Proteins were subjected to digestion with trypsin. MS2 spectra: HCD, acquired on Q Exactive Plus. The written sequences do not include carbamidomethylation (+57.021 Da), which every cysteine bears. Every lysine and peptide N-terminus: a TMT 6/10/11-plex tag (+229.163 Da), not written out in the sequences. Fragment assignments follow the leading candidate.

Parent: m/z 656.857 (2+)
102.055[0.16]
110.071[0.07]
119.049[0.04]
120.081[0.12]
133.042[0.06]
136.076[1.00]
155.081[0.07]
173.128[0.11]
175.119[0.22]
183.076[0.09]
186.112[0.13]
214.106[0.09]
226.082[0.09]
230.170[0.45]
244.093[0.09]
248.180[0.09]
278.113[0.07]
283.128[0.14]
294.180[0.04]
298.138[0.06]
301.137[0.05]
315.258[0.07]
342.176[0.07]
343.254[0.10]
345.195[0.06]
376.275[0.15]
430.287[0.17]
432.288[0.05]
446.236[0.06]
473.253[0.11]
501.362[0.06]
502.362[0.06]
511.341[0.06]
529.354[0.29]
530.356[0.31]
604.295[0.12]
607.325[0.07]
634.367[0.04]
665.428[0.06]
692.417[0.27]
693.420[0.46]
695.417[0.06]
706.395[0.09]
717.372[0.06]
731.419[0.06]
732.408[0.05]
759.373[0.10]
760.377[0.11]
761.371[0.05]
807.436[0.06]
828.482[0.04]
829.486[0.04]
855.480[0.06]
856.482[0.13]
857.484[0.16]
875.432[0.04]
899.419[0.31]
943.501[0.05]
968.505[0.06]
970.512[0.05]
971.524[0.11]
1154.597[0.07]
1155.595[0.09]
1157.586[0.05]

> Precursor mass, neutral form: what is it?
1311.699 Da. Working: subtract the proton mass 1.00728 from the m/z, then multiply by 2.

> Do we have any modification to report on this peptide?
No, none to report.

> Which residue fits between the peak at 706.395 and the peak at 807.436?
Spacing 101.041 -> threonine (T), residue mass 101.048.

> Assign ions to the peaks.
y1 at 175.119, y8 at 968.505, b1 at 345.195, b3 at 607.325, b4 at 706.395, b5 at 807.436, y3-17 at 342.176, imm. F at 120.081, imm. Y at 136.076, whole tag at 230.170

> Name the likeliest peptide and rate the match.
DYVVTFPSR, probability 95%

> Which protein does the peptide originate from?
DIS3-like exonuclease 1 (DIS3L, A0A8V0Z3V0), residues 341 to 349.

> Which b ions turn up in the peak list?
b1, b3, b4 and b5.

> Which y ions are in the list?
y1 and y8.

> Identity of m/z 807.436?
The m/z 807.436 peak is b5, meaning the first 5 residues (DYVVT), charge 1+.